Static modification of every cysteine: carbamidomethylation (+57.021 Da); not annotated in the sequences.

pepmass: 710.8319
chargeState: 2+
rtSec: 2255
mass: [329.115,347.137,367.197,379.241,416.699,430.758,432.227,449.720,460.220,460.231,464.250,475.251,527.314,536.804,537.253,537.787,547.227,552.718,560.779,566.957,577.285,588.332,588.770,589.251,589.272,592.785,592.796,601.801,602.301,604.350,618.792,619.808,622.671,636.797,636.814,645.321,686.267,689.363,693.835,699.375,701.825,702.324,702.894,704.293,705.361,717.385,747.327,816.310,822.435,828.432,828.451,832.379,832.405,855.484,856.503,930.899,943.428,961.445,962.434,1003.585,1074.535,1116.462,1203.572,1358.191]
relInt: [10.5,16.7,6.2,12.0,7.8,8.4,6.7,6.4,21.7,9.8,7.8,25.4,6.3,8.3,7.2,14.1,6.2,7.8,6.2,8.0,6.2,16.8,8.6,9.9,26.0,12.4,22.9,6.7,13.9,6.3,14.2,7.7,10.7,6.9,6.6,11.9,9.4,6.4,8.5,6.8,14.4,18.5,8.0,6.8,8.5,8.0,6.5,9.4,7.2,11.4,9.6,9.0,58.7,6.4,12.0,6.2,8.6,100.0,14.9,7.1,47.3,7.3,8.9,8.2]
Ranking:
1) MSQLEDELEQAK (0.99)
Mods: none | Chemical formula: C58H97N15O24S | Calculated monoisotopic mass: 1419.6552 Da | Precursor mass error: -4.2 ppm | Species: Candidatus Lokiarchaeum
Marked peaks:
| m/z | ion |
|---|---|
| 475.251 | y4 |
| 588.332 | y5 |
| 717.385 | y6 |
| 832.405 | y7 |
| 416.699 | y7^2 |
| 961.445 | y8 |
| 1074.535 | y9 |
| 601.801 | y10^2 |
| 645.321 | y11^2 |
| 347.137 | b3 |
| 460.220 | b4 |
| 589.272 | b5 |
| 704.293 | b6 |
| 699.375 | y6-H2O |
| 943.428 | y8-H2O |
| 592.796 | y10-H2O^2 |
| 636.797 | y11-NH3^2 |
| 816.310 | b7-NH3 |
| 432.227 | a4 |
| 701.825 | prec-H2O^2 |
| 702.324 | prec-NH3^2 |

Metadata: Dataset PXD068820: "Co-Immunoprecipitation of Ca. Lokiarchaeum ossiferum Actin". The sample was prepared from Candidatus Lokiarchaeum ossiferum. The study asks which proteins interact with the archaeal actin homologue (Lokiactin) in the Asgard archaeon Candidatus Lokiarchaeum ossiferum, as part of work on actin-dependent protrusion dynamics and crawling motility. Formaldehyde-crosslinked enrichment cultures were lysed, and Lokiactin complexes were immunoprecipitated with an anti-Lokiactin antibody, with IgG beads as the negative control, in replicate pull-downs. Sample details: material: formaldehyde-crosslinked cell lysate; treatment: anti-Lokiactin antibody pull-down; extract: immunoprecipitation, on-bead digest. Protease used: trypsin. The instrument was timsTOF HT.